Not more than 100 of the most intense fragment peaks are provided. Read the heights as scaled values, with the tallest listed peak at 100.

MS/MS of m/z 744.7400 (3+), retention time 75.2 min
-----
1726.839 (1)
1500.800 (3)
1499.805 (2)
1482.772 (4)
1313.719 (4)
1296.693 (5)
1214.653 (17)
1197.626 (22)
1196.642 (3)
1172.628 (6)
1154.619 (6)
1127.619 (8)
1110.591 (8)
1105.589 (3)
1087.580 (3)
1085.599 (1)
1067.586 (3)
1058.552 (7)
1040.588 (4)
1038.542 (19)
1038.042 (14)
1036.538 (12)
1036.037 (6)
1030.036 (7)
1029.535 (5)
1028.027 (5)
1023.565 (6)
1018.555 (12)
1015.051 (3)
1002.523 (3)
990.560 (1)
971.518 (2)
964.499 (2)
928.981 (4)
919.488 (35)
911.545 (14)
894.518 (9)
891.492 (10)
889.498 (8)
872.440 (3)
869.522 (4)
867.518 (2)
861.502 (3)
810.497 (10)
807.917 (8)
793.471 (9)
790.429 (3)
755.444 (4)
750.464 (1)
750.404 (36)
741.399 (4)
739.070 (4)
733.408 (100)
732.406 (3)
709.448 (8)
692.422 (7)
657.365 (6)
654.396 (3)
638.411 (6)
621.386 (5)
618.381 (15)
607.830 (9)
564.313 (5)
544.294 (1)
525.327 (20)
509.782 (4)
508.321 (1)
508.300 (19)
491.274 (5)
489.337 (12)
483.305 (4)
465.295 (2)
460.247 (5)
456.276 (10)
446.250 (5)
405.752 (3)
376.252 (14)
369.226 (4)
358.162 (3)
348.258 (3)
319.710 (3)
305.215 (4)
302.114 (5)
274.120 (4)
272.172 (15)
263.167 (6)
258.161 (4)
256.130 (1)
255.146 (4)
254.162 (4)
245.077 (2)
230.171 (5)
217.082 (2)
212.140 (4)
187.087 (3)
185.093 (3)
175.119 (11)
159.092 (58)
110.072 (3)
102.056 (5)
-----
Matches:
- (+304.21)-ALEDWVSSETTALPRPR, confident, 99%
Error: +5.0 ppm
Explained intensity: 76%
Protein: DDB1- and CUL4-associated factor 8 (Dcaf8, Q8N7N5)
Protein's organism: Mus musculus
Order not fixed by the main ion series: P14-R15
Peaks accounted for:
E immonium 102.06
W immonium 159.09
y1 175.12
internal SE 217.08
internal ED 245.08
y2-H2O 254.16
y2-NH3 255.15
y4++ 263.17
y2 272.17
internal DW-CO 274.12
internal DW 302.11
tag ion 305.22
y5++ 319.71
a1 348.26
internal LED 358.16
b1 376.25
y7++ 405.75
y8++ 456.28
b2 489.34
y4-NH3 508.30
y4 525.33
y10++ 564.31
y11++ 607.83
b3 618.38
y5-NH3 621.39
y5 638.41
y12++ 657.37
y6-NH3 692.42
y6 709.45
b4 733.41
y13-H2O++ 741.40
y13++ 750.40
y7-NH3 793.47
y14++ 807.92
y7 810.50
y15++ 872.44
a5 891.49
y8-NH3 894.52
y8 911.55
b5 919.49
y16++ 928.98
a6 990.56
b6 1018.56
y9-NH3 1023.57
y9 1040.59
b7-H2O 1087.58
b7 1105.59
y10-NH3 1110.59
y10 1127.62
y11-H2O 1196.64
y11-NH3 1197.63
y11 1214.65
y12-NH3 1296.69
y12 1313.72
y13-NH3 1482.77
y13 1499.81
y13 iso1 1500.80
y15-NH3 1726.84

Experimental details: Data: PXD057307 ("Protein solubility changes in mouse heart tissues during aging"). Sample source (organism): Mus musculus. Experimental condition: material: heart tissue; fraction: 40. Digest: trypsin. Fragmentation by HCD; spectra measured on Q Exactive HF.